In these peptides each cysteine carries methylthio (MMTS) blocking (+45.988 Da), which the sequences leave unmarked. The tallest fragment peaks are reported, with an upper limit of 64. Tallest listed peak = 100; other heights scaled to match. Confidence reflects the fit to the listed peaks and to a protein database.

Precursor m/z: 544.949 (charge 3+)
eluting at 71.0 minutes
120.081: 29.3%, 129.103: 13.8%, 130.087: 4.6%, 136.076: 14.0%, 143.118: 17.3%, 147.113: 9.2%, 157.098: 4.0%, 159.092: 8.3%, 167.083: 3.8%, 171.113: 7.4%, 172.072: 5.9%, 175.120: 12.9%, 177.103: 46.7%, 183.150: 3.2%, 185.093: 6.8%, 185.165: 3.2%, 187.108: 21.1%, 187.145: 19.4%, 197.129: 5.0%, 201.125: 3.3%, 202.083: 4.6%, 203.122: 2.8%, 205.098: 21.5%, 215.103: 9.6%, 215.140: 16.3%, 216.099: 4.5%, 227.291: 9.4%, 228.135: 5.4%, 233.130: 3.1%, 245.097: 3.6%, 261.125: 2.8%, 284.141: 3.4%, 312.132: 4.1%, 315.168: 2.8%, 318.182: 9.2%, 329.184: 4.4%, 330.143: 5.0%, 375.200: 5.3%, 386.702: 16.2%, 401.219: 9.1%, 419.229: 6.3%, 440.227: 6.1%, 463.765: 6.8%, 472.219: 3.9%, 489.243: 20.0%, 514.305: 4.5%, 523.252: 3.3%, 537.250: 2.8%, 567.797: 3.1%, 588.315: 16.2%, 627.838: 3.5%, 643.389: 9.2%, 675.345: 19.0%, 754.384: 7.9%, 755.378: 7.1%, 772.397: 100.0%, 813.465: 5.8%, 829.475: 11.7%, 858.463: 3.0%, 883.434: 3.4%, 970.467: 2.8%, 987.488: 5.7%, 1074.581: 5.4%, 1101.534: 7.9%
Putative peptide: GFLTINSQPSVNAER, secure, 99%
Modified residues: none
Chemical formula: C70H113N21O24
Cleavages seen: 11 of 14
Peak identities:
| m/z | ion |
|---|---|
| 175.12 | y1 +R |
| 375.20 | y3 +AE |
| 489.24 | y4 +N |
| 588.32 | y5 +V |
| 675.35 | y6 +S |
| 772.40 | y7 +P |
| 386.70 | y7^2 |
| 987.49 | y9 +SQ |
| 1101.53 | y10 +N |
| 205.10 | b2 +GF |
| 318.18 | b3 +L |
| 419.23 | b4 +T |
| 472.22 | y4-17 |
| 754.38 | y7-18 |
| 755.38 | y7-17 |
| 883.43 | y8-17 |
| 970.47 | y9-17 |
| 401.22 | b4-18 |
| 514.31 | b5-18 |
| 177.10 | a2 |
| 157.10 | int PS-28 |
| 167.08 | int PS-18 |
| 185.09 | int PS |
| 187.11 | int SV |
| 187.15 | int LT-28 |
| 197.13 | int LT-18 |
| 202.08 | int NS |
| 215.14 | int LT |
| 216.10 | int SQ |
| 228.14 | int IN |
| 312.13 | int NSQ-18 |
| 315.17 | int INS |
| 329.18 | int TIN |
| 330.14 | int NSQ |
| 120.08 | immonium F |

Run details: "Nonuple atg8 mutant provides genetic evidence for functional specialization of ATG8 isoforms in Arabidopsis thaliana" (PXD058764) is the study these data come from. The sample analysed here came from Arabidopsis thaliana. Conditions of this sample: strain: Col-0; material: seedlings, 7-day-old; extract: streptavidin pull-down of biotinylated proteins, on-bead trypsin digest. For digestion, trypsin was used. Tandem mass spectra were obtained on Orbitrap Exploris 480 by means of HCD fragmentation.